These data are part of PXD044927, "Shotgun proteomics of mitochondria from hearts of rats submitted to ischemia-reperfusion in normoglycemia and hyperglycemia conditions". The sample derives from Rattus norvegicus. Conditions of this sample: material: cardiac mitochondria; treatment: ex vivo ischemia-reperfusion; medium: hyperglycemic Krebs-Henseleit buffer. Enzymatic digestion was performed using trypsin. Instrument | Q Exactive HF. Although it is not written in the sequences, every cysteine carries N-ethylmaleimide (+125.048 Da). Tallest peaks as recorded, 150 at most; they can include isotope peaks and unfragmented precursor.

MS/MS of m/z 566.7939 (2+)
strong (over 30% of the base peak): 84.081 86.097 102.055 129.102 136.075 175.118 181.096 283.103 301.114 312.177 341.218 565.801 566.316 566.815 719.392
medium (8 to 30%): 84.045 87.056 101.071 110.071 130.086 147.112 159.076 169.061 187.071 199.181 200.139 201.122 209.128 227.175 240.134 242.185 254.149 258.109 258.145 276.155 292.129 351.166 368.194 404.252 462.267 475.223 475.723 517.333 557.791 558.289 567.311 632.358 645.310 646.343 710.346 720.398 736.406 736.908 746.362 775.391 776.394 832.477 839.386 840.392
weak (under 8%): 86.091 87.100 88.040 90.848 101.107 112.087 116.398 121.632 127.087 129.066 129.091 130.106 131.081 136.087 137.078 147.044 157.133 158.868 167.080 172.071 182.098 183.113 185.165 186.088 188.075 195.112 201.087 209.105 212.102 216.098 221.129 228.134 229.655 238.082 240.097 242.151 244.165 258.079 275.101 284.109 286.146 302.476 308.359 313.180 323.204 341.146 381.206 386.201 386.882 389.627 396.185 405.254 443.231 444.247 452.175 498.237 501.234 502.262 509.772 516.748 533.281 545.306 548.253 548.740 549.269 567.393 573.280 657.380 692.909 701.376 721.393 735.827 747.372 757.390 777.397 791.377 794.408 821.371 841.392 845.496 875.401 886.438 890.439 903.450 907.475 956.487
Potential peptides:
- EGNISDLKEK (99%)
Chemical formula: C47H81N13O19
Mass error: -3.5 ppm
Intensity explained: 37%
Bonds covered: 8 of 9
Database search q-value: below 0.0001
Organism: Rattus norvegicus
Precursor neutral mass: 1131.573 Da
Residues whose order the peaks leave open: E1-G2
Peak identities:
y1	147.112
y2	276.155
y3	404.252
y4	517.333
y5	632.358
y6	719.392
y7	832.477
b2	187.071
b3	301.114
b5	501.234
y1-18	129.102
y1-17	130.086
y2-18	258.145
y6-18	701.376
b2-18	169.061
b3-18	283.103
b4-18	396.185
a1	102.055
a2	159.076
prec-18^2+	557.791
internal SDLK	444.247
Imm-E-18	84.045
Imm-K-17	84.081
Imm-L/I	86.097
Imm-N	87.056
Imm-D	88.040
Imm-K	101.107
Imm-L/I isotope	87.100
y1-18 isotope	130.106
b2 isotope	188.075
b3-18 isotope	284.109
y3 isotope	405.254
prec-18^2+ isotope	558.289
y6 isotope	720.398